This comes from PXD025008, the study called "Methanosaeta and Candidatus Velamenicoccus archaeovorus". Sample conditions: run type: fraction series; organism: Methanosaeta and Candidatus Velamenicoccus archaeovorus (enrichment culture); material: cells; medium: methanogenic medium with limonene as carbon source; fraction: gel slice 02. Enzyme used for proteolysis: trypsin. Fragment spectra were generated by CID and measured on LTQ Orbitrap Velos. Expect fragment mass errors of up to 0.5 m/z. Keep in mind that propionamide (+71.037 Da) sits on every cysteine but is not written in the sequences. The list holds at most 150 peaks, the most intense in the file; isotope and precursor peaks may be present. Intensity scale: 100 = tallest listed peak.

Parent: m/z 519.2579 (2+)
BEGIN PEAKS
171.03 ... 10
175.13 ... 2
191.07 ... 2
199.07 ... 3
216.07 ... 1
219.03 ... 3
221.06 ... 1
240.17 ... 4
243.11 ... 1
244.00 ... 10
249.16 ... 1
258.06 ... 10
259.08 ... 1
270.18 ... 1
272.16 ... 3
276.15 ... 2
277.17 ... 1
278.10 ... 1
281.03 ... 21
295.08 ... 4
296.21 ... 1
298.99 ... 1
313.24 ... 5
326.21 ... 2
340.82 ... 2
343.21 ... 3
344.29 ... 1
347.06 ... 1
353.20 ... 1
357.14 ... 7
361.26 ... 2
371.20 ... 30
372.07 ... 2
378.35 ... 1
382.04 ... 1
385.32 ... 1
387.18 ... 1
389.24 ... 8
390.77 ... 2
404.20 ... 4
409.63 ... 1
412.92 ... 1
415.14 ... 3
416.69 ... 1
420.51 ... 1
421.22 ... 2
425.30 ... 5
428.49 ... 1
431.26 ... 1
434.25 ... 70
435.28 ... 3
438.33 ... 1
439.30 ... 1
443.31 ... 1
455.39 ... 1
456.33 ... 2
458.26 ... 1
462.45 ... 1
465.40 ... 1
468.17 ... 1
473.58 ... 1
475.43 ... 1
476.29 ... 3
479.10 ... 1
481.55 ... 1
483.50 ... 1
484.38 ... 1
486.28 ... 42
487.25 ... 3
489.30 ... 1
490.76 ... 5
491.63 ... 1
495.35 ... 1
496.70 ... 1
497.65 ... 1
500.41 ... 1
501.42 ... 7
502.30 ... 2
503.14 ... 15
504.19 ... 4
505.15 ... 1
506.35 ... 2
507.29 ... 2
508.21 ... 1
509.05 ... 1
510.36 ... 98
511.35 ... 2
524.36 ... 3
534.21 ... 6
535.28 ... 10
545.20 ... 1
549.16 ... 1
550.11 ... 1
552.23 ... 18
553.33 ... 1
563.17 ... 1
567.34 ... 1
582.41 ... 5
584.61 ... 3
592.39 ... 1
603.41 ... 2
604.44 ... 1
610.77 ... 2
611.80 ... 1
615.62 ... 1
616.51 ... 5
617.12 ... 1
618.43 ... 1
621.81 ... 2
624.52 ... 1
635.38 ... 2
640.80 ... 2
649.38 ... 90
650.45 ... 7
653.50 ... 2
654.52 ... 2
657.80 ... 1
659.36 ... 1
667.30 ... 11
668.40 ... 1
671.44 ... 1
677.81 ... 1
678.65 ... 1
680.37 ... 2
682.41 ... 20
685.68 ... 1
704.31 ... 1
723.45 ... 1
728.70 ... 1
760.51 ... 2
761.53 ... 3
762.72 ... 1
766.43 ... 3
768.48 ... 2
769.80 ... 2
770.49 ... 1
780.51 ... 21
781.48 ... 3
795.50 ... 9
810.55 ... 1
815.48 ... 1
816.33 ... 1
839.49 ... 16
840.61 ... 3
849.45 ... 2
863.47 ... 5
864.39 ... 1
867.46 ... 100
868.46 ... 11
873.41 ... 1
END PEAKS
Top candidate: GISMYDPVR (99%)
Modified residues: none
Intensity explained: 66%
Order not shown by the fragments: P7-V8
Marked peaks:
y7	867.46
p-H2O++	510.36
y5	649.38
y7++	434.25
y4	486.28
y3 or b4-H2O	371.20
y6	780.51
b5	552.23
b6	667.30
y7 isotope	868.46
b2	171.03
y4++	244.00
b3	258.06
b4	389.24
y5 isotope	650.45
b5-H2O	534.21
y8++	490.76
b8	863.47
b3-H2O	240.17
y4 isotope	487.25
y6 isotope	781.48
b6 isotope	668.40
b8 isotope	864.39
b5 isotope	553.33